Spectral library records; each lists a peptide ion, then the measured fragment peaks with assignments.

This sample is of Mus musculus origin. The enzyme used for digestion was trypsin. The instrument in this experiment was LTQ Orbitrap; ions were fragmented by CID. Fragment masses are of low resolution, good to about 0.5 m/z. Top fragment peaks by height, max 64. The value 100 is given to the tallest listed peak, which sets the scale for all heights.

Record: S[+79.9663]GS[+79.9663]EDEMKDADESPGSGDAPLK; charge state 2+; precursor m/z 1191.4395
```text
- 428.25 (2) <y4>
- 687.70 (1)
- 841.33 (4) <y9>
- 842.55 (1)
- 873.85 (2)
- 895.85 (1)
- 922.48 (2) <y18-H2O 2+>
- 928.31 (6) <y10>
- 929.54 (2)
- 931.49 (2)
- 947.77 (1)
- 987.03 (2)
- 996.14 (1)
- 1020.87 (1)
- 1027.32 (1)
- 1030.57 (5) <y20-H3PO4 2+>
- 1031.41 (1)
- 1040.94 (1)
- 1057.50 (4) <y11>
- 1059.01 (2)
- 1070.10 (3)
- 1076.03 (2)
- 1079.63 (4) <y20 2+>
- 1084.87 (6)
- 1093.57 (30)
- 1094.58 (3)
- 1106.98 (2)
- 1108.32 (1)
- 1112.45 (1)
- 1124.80 (3)
- 1129.31 (1)
- 1133.33 (17)
- 1134.11 (22)
- 1142.56 (100) <prec-H3PO4 2+>
- 1143.56 (4)
- 1173.98 (3)
- 1227.04 (2) <b11-H3PO4>
- 1243.38 (3) <y13>
- 1245.34 (1)
- 1325.12 (3) <b11>
- 1326.22 (2) <b11 M+1>
- 1339.41 (1)
- 1358.31 (4) <y14>
- 1443.49 (1)
- 1454.18 (4) <b12>
- 1455.28 (2) <b12 M+1>
- 1486.34 (1)
- 1541.45 (1)
- 1617.76 (3) <y16>
- 1856.54 (3) <b18-H3PO4>
- 1857.61 (3) <b18-H3PO4 M+1>
- 1954.12 (1)
- 1955.07 (3)
```
Probability: 0.99

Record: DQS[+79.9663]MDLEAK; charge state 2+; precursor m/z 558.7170
```text
- 175.19 (2)
- 208.97 (4)
- 218.08 (6) <y2>
- 226.11 (3) <b2-H2O>
- 227.07 (8) <b2-NH3>
- 244.06 (10) <b2>
- 257.25 (3)
- 285.16 (3)
- 296.18 (2)
- 313.07 (8) <b3-H3PO4>
- 329.25 (5)
- 344.97 (2)
- 347.22 (8) <y3>
- 349.27 (2)
- 367.31 (3)
- 368.09 (3)
- 385.29 (6)
- 411.04 (6) <b3>
- 416.00 (3)
- 428.16 (5)
- 443.62 (4)
- 444.23 (5) <b4-H3PO4>
- 460.25 (8) <y4>
- 485.34 (2)
- 491.45 (6)
- 492.33 (16) <y8-H2O 2+>
- 498.08 (2)
- 499.44 (3)
- 500.60 (18)
- 501.46 (14)
- 509.87 (100) <prec-H3PO4 2+>
- 514.21 (8)
- 515.29 (70)
- 516.28 (27)
- 519.33 (6)
- 520.27 (7)
- 521.31 (5)
- 524.70 (3)
- 525.31 (6)
- 526.01 (11)
- 534.20 (4)
- 537.82 (3)
- 540.51 (21)
- 541.35 (65)
- 542.35 (43)
- 546.80 (10)
- 547.83 (7)
- 549.39 (32) <prec-H2O 2+>
- 550.22 (17)
- 575.24 (15) <y5>
- 576.28 (6) <y5 M+1>
- 657.07 (10) <b5>
- 672.23 (6) <b6-H3PO4>
- 706.29 (14) <y6>
- 707.32 (7) <y6 M+1>
- 730.92 (5)
- 775.33 (18) <y7-H3PO4>
- 783.31 (6)
- 801.13 (15) <b7-H3PO4>
- 802.36 (4)
- 873.24 (72) <y7>
- 874.22 (15) <y7 M+1>
- 898.96 (7)
- 1011.31 (4)
```
Probability: 0.99

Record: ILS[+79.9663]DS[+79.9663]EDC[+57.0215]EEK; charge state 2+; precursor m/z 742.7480
```text
- 509.21 (1)
- 531.67 (1)
- 565.07 (2) <y4>
- 609.41 (1)
- 635.83 (3)
- 644.63 (9)
- 645.36 (3)
- 667.14 (1)
- 672.06 (1)
- 677.26 (2) <y10-H2O 2+>
- 679.54 (1)
- 680.31 (3) <y5>
- 682.93 (1)
- 684.86 (6)
- 686.08 (1)
- 693.86 (100) <prec-H3PO4 2+>
- 695.79 (1)
- 703.75 (6)
- 707.06 (1) <b6-H3PO4>
- 708.66 (1)
- 709.45 (4)
- 710.18 (9)
- 718.06 (3)
- 727.93 (1)
- 728.83 (1)
- 730.12 (2)
- 769.22 (2)
- 794.17 (1)
- 893.62 (1)
- 920.21 (1)
- 976.04 (3) <y7>
- 1111.23 (1) <b9-H3PO4>
- 1143.35 (2)
- 1160.26 (3) <y9-H3PO4>
- 1241.07 (1)
- 1258.19 (8) <y9>
- 1259.19 (1) <y9 M+1>
- 1338.13 (1)
```
Probability: 0.99